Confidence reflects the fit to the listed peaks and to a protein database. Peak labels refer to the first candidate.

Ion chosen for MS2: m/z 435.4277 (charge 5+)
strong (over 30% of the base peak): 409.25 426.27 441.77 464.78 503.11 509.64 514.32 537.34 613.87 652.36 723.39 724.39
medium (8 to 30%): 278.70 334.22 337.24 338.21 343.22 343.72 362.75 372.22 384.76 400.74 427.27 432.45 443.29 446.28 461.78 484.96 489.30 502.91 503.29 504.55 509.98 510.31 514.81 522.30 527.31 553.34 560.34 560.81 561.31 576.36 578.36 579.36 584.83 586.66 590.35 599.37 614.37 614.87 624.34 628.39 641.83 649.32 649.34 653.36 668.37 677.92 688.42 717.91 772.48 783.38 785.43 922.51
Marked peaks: 338.21 y2 | 409.25 y3 | 537.34 y4 | 652.36 y5 | 723.39 y6 | 426.27 y7++ | 922.51 y8 | 584.83 y10++ | 649.34 y11++ | 503.11 b9++ | 560.81 b10++ | 441.77 b12+++ | 527.31 y9++ or b5-NH3 | 724.39 y6 13C
Assignment: SAKEKGKFEDMAKADKARY
ID confidence: 99%
Alternative assignments: none found
Mods: none; Mass error: +1.1 ppm; Organism: Homo sapiens; Stretches of unproven order: S1-F8, R18-Y19

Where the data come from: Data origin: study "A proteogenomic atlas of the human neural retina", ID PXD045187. In terms of species, the sample is from Homo sapiens. Retina homogenised, reduced/alkylated, in-solution digestion with trypsin, chymotrypsin or LysC+AspN; Evosep One C18 (30 samples/day), timsTOF Pro 2, positive mode dda-PASEF. Sample conditions: material: neural retina; clinical group: healthy (no visual impairment). The sample was digested using chymotrypsin. Acquired on timsTOF Pro 2. MS2 resolution: low (0.5 m/z tolerance).